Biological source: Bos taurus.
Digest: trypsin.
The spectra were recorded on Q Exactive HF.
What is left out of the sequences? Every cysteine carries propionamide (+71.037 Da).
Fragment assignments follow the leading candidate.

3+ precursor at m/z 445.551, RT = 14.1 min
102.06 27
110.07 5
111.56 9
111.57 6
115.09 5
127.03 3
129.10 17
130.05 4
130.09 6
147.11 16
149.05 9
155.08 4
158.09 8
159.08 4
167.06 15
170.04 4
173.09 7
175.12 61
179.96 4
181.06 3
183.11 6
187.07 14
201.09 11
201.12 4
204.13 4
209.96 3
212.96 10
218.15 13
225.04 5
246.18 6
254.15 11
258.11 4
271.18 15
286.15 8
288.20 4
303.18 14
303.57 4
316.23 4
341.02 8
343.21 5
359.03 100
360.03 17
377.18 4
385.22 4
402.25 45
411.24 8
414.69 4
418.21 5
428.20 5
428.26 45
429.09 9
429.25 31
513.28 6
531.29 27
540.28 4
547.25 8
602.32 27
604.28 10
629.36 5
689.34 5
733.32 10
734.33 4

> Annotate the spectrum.
175.12 y1
402.25 y3
602.32 y5
531.29 y4
102.06 Imm-E
303.18 y2
733.32 b7
604.28 b6
286.15 y2-NH3
158.09 y1-NH3
547.25 b5
513.28 y4-H2O
385.22 y3-NH3
258.11 internal AGE
377.18 a3

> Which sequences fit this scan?
KM(ox)EAAGEAEVQR
Confidence in the match: very high

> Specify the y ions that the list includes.
y1, y2, y3, y4 and y5.

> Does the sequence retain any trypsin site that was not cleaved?
1, located after K1.